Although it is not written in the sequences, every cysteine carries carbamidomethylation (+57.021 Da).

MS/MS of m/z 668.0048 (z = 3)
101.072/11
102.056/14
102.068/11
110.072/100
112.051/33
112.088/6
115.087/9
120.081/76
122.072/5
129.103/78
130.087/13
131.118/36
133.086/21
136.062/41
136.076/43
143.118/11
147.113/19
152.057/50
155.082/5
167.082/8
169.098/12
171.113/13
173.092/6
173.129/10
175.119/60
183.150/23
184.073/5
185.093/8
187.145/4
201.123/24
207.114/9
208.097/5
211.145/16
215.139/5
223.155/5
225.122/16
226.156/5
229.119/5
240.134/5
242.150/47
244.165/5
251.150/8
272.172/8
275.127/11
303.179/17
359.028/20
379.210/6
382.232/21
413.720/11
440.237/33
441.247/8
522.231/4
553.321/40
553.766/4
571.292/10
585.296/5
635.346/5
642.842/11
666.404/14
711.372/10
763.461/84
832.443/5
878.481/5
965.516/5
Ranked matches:
1) LQLQHHS(+79.97)LSDPLLHQR: firm, 98%
Chemical formula: C84H137N28O27P
Matched intensity: 50%
Bonds covered: 10 of 15
From protein: Mitochondrial thiamine pyrophosphate carrier 1 (tpc-1, Q7S2H8)
Taxon: Neurospora crassa
Measured neutral mass: 2000.993 Da
Order not fixed by the main ion series: L1-Q2, L3-H6, S7-L8
Fragment ions: 101.072 is imm. Q, 110.072 is imm. H, 112.088 is imm. R-NH3, 173.129 is int(LS-CO), 175.119 is y1, 183.150 is int(PL-CO), 201.123 is int(LS), 211.145 is int(PL), 223.155 is int(LH-CO), 225.122 is b2-NH3, 242.150 is b2, 251.150 is int(LH), 275.127 is int(HH), 303.179 is y2, 379.210 is b6^2, 382.232 is y6^2, 413.720 is b7-H3PO4^2, 440.237 is y3, 553.321 is y4, 553.766 is b9-H2O^2, 571.292 is b10-H3PO4^2, 635.346 is precursor-H3PO4^3, 642.842 is y11-H3PO4^2, 666.404 is y5, 711.372 is y12-H3PO4^2, 763.461 is y6, 878.481 is y7, 965.516 is y8

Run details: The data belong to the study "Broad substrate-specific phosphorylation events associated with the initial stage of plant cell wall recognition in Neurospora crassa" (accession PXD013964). The sample comes from Neurospora crassa. Proteolytic enzyme: trypsin. Spectra from Q Exactive.